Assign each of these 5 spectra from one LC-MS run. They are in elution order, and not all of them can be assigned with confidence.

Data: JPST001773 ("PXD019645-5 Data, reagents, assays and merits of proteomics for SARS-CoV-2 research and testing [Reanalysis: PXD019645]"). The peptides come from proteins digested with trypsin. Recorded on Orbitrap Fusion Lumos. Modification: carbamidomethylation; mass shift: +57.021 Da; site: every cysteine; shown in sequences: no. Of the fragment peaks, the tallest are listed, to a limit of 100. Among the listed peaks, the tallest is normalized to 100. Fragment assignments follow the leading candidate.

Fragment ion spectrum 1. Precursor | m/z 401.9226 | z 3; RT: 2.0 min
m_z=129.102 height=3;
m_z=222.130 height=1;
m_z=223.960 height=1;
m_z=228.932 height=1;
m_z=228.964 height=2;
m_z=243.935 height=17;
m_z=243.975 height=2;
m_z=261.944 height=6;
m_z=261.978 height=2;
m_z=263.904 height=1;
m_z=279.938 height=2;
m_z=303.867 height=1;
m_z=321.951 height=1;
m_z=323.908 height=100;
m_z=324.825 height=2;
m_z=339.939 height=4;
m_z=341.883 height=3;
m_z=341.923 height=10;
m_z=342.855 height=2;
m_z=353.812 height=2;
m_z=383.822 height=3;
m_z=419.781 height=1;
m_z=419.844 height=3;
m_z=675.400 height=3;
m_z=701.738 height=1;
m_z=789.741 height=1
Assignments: no ion series assigned
Assignment: unknown
Observed mass: 1202.746 Da

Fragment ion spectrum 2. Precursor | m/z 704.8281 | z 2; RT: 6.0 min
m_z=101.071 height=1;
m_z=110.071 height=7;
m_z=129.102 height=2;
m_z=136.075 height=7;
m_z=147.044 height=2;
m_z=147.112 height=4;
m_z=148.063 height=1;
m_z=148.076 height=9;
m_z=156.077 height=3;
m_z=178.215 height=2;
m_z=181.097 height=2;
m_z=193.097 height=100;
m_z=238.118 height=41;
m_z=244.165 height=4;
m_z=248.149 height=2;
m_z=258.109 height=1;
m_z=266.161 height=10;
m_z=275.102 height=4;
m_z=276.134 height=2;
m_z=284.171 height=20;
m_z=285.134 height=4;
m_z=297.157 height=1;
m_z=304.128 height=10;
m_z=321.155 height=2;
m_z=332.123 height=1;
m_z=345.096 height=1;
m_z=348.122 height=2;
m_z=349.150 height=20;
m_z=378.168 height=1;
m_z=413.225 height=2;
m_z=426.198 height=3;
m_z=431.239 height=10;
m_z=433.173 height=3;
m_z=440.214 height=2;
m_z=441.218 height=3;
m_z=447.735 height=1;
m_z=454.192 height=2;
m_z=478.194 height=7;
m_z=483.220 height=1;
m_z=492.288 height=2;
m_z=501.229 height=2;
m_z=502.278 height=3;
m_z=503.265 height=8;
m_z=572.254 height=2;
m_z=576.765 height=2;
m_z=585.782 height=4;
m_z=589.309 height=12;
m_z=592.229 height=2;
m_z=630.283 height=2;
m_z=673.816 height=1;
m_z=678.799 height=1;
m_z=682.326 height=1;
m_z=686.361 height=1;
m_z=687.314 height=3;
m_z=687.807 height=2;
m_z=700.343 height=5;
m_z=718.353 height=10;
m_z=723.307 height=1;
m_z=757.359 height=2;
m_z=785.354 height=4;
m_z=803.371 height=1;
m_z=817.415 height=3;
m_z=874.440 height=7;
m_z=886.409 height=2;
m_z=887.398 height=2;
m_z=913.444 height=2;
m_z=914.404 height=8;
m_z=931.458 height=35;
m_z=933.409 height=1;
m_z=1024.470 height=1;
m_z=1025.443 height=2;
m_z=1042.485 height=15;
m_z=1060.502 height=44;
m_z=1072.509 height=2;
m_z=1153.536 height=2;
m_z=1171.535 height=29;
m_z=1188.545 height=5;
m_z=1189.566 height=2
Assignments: no ion series assigned
Assignment: not identified
Observed mass: 1407.642 Da

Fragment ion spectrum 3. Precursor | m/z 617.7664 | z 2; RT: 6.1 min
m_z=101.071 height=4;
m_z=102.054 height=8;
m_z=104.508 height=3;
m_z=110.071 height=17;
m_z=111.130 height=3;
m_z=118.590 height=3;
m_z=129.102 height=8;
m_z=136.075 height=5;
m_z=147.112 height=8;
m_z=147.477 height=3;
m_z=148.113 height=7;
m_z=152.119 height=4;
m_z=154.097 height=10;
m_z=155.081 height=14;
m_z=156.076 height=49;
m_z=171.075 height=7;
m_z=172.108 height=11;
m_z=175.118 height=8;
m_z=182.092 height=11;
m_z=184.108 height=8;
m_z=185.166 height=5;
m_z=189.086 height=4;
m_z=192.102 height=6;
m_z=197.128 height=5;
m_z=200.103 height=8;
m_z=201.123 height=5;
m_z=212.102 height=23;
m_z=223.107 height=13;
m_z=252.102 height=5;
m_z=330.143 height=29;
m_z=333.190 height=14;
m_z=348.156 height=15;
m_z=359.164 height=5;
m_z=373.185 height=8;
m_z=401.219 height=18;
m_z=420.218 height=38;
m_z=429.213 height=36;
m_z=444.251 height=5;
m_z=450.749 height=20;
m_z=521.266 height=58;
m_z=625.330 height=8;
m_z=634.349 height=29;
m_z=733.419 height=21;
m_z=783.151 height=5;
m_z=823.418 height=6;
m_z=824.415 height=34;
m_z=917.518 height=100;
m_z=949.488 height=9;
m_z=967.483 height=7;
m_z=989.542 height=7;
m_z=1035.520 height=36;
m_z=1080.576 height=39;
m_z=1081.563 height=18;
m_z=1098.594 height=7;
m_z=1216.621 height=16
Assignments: no ion series assigned
Assignment: unknown
Observed mass: 1233.518 Da

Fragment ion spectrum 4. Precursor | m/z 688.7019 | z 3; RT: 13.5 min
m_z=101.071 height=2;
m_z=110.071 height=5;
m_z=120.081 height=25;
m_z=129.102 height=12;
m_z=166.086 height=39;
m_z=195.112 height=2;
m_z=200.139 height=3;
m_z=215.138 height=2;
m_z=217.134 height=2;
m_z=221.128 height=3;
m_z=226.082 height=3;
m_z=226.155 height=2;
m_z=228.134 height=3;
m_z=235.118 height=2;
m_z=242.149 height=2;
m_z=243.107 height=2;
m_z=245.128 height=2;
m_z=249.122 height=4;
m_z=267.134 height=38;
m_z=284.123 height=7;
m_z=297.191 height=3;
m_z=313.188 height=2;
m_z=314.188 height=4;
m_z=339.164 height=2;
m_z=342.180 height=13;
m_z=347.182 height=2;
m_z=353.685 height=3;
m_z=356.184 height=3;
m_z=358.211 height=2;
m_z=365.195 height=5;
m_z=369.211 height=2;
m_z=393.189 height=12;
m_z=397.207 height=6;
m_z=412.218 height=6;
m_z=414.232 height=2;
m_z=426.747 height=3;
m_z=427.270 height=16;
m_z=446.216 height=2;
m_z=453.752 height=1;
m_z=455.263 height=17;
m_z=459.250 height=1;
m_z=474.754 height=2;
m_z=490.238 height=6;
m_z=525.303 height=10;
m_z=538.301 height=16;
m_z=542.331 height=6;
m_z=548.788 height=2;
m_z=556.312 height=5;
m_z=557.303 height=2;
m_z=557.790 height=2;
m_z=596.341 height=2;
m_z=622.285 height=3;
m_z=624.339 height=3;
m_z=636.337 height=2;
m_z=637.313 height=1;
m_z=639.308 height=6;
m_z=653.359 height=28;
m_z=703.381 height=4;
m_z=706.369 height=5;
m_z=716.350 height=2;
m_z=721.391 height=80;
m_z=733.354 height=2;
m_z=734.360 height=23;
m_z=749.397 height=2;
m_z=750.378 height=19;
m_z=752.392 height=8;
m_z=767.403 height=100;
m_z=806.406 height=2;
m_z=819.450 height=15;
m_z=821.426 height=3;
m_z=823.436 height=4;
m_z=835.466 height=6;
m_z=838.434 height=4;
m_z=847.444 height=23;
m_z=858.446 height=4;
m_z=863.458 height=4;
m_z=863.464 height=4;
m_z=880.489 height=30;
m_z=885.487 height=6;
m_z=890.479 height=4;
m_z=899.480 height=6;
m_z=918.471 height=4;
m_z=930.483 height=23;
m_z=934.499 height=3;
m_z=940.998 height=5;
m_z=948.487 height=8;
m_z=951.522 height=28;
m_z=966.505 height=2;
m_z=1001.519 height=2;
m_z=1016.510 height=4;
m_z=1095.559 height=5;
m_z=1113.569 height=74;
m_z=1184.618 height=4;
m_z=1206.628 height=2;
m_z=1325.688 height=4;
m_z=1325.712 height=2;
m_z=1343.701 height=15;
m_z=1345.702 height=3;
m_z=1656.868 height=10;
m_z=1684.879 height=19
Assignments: no ion series assigned
Assignment: not identified
Observed mass: 2063.084 Da

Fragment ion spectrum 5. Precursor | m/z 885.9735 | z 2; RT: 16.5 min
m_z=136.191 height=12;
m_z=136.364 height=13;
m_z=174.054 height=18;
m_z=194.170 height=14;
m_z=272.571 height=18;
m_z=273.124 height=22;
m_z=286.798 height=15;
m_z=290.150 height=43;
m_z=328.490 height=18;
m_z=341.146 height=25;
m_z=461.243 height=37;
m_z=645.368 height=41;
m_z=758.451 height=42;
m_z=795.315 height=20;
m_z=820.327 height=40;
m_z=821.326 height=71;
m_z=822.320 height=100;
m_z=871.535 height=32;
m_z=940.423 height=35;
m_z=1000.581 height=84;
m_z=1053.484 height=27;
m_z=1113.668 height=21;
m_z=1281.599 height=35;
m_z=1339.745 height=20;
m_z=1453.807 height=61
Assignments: no ion series assigned
Assignment: unknown
Observed mass: 1769.932 Da